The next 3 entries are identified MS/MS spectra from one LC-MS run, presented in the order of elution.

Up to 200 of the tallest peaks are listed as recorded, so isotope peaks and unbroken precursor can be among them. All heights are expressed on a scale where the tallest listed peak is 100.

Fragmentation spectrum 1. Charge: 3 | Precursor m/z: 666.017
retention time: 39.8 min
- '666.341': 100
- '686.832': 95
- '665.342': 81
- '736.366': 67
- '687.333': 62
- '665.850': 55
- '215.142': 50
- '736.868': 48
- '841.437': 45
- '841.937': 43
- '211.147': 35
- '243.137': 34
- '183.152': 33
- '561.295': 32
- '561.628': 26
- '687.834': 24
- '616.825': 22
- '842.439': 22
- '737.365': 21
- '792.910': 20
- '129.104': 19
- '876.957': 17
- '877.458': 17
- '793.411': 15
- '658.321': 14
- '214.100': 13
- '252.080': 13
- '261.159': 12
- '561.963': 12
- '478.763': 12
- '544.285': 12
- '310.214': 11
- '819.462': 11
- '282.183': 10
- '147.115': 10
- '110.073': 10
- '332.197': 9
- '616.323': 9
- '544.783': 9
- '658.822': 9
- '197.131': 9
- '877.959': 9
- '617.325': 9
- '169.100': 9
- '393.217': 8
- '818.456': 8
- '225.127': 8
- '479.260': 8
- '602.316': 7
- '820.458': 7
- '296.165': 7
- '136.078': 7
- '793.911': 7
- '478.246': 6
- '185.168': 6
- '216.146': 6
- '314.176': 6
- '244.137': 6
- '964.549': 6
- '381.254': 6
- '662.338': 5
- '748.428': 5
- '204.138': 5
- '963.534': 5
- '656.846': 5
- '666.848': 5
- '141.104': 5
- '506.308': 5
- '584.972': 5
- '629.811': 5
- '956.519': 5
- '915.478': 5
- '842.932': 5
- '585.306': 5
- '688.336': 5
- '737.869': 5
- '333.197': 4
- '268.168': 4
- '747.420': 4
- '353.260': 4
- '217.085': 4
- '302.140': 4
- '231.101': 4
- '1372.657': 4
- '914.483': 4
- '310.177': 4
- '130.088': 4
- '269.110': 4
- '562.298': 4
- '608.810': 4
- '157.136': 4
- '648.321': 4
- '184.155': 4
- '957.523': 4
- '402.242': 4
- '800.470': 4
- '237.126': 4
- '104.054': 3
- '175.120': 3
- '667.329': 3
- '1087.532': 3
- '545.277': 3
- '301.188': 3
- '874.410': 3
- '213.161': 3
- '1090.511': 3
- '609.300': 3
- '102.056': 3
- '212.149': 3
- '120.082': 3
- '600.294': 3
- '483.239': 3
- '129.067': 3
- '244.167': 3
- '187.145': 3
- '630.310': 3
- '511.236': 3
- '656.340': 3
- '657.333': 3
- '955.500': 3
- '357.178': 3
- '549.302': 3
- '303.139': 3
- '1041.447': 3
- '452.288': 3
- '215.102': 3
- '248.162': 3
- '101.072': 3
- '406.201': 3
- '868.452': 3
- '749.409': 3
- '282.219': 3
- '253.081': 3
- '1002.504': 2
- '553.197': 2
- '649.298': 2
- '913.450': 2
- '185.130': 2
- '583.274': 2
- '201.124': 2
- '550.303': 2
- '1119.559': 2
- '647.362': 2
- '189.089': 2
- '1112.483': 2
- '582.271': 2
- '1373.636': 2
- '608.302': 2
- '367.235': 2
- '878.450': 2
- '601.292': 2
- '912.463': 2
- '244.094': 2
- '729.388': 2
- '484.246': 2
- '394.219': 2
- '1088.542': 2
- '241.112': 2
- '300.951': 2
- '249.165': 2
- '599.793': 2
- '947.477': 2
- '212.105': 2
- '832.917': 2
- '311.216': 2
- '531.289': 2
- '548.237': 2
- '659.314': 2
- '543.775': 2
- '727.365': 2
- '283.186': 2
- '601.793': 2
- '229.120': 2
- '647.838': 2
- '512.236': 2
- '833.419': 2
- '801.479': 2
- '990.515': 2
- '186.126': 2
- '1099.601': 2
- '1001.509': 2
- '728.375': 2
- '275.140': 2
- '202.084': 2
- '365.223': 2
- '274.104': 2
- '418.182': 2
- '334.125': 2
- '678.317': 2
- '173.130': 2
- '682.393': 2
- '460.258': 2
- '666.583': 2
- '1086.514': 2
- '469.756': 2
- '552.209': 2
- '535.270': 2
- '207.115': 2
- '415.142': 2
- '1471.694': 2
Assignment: EIAPLVGGGGGGRPDMAQAGGK as its M+1 isotope
Est. probability: 99%
Competing matches: none close
Fragment annotation: 147.115 = y(1), 204.138 = y(2), 261.159 = y(3), 332.197 = y(4), 460.258 = y(5), 662.338 = y(7), 629.811 = y(14)^2, 658.321 = y(15)^2, 1372.657 = y(16), 686.832 = y(16)^2, 736.366 = y(17)^2, 792.910 = y(18)^2, 841.437 = y(19)^2, 561.295 = y(19)^3, 876.957 = y(20)^2, 584.972 = y(20)^3, 243.137 = b(2), 314.176 = b(3), 129.104 = y(1)-H2O, 130.088 = y(1)-NH3, 186.126 = y(2)-H2O, 535.270 = y(11)-H2O^2, 678.317 = y(16)-NH3^2, 727.365 = y(17)-H2O^2, 832.917 = y(19)-NH3^2, 225.127 = b(2)-H2O, 296.165 = b(3)-H2O, 393.217 = b(4)-H2O, 506.308 = b(5)-H2O, 102.056 = a(1), 215.142 = a(2), 129.067 = int. AG, 141.104 = int. AP-CO, 157.136 = int. IA-CO, 169.100 = int. AP, 183.152 = int. PL-CO, 185.130 = int. IA, 185.168 = int. LV-CO, 211.147 = int. PL, 213.161 = int. LV, 282.183 = int. IAP, 310.214 = int. PLV, 381.254 = int. APLV, 101.072 = imm(Q), 104.054 = imm(M), 184.155 = int. PL-CO+i, 212.149 = int. PL+i, 216.146 = a(2)+i, 283.186 = int. IAP+i, 311.216 = int. PLV+i, 333.197 = y(4)+i, 394.219 = b(4)-H2O+i, 561.628 = y(19)^3+i, 561.963 = y(19)^3+2i, 562.298 = y(19)^3+3i, 585.306 = y(20)^3+i, 630.310 = y(14)^2+i, 658.822 = y(15)^2+i, 687.333 = y(16)^2+i, 687.834 = y(16)^2+2i, 688.336 = y(16)^2+3i, 736.868 = y(17)^2+i, 737.365 = y(17)^2+2i, 737.869 = y(17)^2+3i, 793.411 = y(18)^2+i, 793.911 = y(18)^2+2i, 833.419 = y(19)-NH3^2+i, 841.937 = y(19)^2+i, 842.439 = y(19)^2+2i, 877.458 = y(20)^2+i, 877.959 = y(20)^2+2i

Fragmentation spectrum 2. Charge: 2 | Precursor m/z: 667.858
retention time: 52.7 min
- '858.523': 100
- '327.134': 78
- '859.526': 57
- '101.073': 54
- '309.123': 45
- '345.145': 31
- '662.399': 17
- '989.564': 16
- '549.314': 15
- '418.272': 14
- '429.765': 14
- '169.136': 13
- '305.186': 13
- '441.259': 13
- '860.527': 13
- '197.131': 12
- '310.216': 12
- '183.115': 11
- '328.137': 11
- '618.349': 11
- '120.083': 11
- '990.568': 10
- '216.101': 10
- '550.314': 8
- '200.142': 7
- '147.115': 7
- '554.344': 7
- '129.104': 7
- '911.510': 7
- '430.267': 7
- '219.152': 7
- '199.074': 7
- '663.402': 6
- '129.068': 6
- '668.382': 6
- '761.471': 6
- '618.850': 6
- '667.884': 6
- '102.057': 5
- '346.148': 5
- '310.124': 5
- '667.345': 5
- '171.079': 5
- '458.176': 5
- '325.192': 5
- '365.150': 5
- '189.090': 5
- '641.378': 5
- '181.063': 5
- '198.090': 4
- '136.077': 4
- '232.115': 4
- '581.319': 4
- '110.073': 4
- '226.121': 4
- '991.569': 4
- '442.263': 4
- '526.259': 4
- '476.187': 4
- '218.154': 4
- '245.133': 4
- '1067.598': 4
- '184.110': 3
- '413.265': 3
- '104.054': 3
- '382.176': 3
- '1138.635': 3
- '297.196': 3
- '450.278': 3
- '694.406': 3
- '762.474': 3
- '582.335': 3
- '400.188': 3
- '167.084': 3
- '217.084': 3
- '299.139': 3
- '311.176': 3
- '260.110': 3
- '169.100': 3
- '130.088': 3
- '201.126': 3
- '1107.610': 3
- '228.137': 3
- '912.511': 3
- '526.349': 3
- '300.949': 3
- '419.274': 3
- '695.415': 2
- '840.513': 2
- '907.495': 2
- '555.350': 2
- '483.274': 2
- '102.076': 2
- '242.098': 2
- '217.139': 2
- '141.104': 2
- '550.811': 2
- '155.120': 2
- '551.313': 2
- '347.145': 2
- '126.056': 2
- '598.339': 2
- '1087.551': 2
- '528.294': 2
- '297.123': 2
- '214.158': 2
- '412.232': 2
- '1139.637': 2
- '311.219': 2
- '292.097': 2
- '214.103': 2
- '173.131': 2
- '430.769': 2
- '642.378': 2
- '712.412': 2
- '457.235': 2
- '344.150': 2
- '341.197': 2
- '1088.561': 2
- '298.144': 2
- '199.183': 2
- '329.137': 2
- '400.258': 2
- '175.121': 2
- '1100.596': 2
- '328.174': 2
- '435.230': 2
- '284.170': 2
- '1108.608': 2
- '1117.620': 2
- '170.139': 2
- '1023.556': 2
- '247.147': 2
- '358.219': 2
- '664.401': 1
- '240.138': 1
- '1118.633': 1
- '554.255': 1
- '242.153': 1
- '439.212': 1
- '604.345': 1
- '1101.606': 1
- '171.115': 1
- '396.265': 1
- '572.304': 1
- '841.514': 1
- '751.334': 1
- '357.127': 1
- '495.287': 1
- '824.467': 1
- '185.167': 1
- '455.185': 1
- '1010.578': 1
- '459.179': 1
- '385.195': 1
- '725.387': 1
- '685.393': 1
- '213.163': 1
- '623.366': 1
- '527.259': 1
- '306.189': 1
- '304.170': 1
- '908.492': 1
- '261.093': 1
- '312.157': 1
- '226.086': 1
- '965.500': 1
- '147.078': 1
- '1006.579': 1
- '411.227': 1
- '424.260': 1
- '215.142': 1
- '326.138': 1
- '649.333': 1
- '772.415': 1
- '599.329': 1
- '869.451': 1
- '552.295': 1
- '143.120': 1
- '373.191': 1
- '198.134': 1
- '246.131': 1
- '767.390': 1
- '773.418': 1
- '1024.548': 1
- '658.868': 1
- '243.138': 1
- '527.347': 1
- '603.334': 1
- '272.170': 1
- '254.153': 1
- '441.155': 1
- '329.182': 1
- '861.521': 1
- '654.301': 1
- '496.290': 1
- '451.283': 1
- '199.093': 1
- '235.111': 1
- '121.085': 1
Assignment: ESQMPVLMLSAK as its M+1 isotope
Est. probability: 99%
Competing matches: none close
Fragment annotation: 147.115 = y(1), 218.154 = y(2), 305.186 = y(3), 418.272 = y(4), 549.314 = y(5), 662.399 = y(6), 761.471 = y(7), 858.523 = y(8), 429.765 = y(8)^2, 989.564 = y(9), 495.287 = y(9)^2, 1117.620 = y(10), 217.084 = b(2), 345.145 = b(3), 476.187 = b(4), 129.104 = y(1)-H2O, 130.088 = y(1)-NH3, 200.142 = y(2)-H2O, 201.126 = y(2)-NH3, 400.258 = y(4)-H2O, 840.513 = y(8)-H2O, 1100.596 = y(10)-NH3, 199.074 = b(2)-H2O, 327.134 = b(3)-H2O, 458.176 = b(4)-H2O, 654.301 = b(6)-H2O, 767.390 = b(7)-H2O, 102.057 = a(1), 189.090 = a(2), 169.136 = int. PV-CO, 185.167 = int. VL-CO, 197.131 = int. PV, 198.090 = int. SQ-H2O, 213.163 = int. VL, 216.101 = int. SQ, 217.139 = int. LM-CO, 232.115 = int. QM-CO, 245.133 = int. LM, 260.110 = int. QM, 310.216 = int. PVL, 328.174 = int. MPV, 347.145 = int. SQM, 358.219 = int. LML, 441.259 = int. MPVL, 554.344 = int. PVLML, 641.378 = int. PVLMLS, 101.073 = imm(Q), 104.054 = imm(M), 102.076 = imm(Q)+i, 170.139 = int. PV-CO+i, 198.134 = int. PV+i, 199.093 = int. SQ-H2O+i, 306.189 = y(3)+i, 311.219 = int. PVL+i, 328.137 = b(3)-H2O+i, 329.137 = b(3)-H2O+2i, 346.148 = b(3)+i, 419.274 = y(4)+i, 430.267 = y(8)^2+i, 430.769 = y(8)^2+2i, 442.263 = int. MPVL+i, 459.179 = b(4)-H2O+i, 550.314 = y(5)+i, 551.313 = y(5)+2i, 555.350 = int. PVLML+i, 642.378 = int. PVLMLS+i, 663.402 = y(6)+i, 664.401 = y(6)+2i, 762.474 = y(7)+i, 841.514 = y(8)-H2O+i, 859.526 = y(8)+i, 860.527 = y(8)+2i, 990.568 = y(9)+i, 991.569 = y(9)+2i, 1101.606 = y(10)-NH3+i, 1118.633 = y(10)+i

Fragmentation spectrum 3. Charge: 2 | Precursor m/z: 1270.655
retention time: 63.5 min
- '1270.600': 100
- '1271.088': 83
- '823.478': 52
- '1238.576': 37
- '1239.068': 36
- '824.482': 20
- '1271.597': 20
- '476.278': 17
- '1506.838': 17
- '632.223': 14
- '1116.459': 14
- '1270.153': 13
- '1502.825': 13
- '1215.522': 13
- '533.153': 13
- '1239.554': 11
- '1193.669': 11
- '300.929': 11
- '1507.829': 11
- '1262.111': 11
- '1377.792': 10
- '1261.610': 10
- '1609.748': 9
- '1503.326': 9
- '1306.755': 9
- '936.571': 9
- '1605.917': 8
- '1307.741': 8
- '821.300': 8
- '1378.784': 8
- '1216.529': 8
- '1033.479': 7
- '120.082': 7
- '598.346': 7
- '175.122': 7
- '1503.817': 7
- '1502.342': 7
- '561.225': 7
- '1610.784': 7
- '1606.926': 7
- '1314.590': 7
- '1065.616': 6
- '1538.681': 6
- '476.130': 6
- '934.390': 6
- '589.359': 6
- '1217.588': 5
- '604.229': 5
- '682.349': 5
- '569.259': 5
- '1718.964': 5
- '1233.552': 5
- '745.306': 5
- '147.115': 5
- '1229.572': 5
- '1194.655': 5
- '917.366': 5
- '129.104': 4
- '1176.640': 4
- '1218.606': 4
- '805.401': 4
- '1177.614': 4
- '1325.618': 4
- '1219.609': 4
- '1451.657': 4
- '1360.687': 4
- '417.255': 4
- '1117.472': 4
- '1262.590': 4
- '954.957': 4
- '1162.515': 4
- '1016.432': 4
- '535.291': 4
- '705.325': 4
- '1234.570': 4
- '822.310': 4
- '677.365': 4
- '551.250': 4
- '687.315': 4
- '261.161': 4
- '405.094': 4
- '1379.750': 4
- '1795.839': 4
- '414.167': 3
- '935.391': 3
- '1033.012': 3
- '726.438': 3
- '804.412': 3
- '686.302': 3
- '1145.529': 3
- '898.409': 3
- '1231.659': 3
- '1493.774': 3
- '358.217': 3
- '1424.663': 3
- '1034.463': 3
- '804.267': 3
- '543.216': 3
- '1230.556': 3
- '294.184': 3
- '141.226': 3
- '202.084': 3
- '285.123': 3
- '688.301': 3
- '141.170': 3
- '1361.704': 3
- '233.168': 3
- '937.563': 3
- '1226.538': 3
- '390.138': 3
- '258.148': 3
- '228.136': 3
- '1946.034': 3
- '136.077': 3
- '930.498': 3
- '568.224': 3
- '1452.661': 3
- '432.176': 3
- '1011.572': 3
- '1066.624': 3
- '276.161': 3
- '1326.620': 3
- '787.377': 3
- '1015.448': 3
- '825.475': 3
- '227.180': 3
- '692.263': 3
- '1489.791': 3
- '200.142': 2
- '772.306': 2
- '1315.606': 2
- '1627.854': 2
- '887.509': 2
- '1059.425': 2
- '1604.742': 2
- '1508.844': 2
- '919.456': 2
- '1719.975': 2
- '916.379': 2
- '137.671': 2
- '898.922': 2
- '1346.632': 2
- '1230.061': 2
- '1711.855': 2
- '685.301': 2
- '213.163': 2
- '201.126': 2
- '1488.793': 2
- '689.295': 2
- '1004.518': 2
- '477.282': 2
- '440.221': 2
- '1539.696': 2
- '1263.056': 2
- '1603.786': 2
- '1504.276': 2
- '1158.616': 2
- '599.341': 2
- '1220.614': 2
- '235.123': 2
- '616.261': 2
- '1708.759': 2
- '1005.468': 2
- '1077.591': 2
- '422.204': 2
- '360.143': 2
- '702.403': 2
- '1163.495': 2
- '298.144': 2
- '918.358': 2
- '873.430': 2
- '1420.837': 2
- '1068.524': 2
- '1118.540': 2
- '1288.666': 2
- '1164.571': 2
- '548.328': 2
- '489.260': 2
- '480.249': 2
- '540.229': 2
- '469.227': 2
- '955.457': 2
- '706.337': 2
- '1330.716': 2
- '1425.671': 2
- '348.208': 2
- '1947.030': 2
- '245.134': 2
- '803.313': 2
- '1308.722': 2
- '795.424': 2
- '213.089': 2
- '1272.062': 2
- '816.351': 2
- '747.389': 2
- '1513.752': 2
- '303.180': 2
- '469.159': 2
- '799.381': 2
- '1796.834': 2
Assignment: NSTEEMELVEALQEIPHITVEK as its M+1 isotope
Est. probability: 99%
Competing matches: none close
Fragment annotation: 147.115 = y(1), 276.161 = y(2), 476.278 = y(4), 589.359 = y(5), 726.438 = y(6), 823.478 = y(7), 936.571 = y(8), 1065.616 = y(9), 1193.669 = y(10), 1306.755 = y(11), 1377.792 = y(12), 1506.838 = y(13), 1605.917 = y(14), 1718.964 = y(15), 202.084 = b(2), 432.176 = b(4), 561.225 = b(5), 692.263 = b(6), 821.300 = b(7), 934.390 = b(8), 1033.479 = b(9), 1162.515 = b(10), 1233.552 = b(11), 1346.632 = b(12), 129.104 = y(1)-H2O, 258.148 = y(2)-H2O, 1176.640 = y(10)-NH3, 1489.791 = y(13)-NH3, 285.123 = b(3)-H2O, 414.167 = b(4)-H2O, 543.216 = b(5)-H2O, 803.313 = b(7)-H2O, 804.267 = b(7)-NH3, 916.379 = b(8)-H2O, 917.366 = b(8)-NH3, 1015.448 = b(9)-H2O, 1016.432 = b(9)-NH3, 1215.522 = b(11)-H2O, 1795.839 = b(16)-H2O, 1005.468 = a(9), 1261.610 = p-NH3^2, 1270.153 = p^2, 348.208 = int. IPH, 360.143 = int. TEE, 390.138 = int. EEM, 548.328 = int. PHITV, 477.282 = y(4)+i, 822.310 = b(7)+i, 824.482 = y(7)+i, 935.391 = b(8)+i, 1066.624 = y(9)+i, 1216.529 = b(11)-H2O+i, 1262.111 = p-NH3^2+i, 1378.784 = y(12)+i, 1507.829 = y(13)+i, 1508.844 = y(13)+2i, 1606.926 = y(14)+i, 1719.975 = y(15)+i, 1796.834 = b(16)-H2O+i

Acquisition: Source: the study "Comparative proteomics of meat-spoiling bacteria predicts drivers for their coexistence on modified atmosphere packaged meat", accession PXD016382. Digestion: trypsin. Precursors were fragmented using HCD; instrument: Q Exactive HF-X.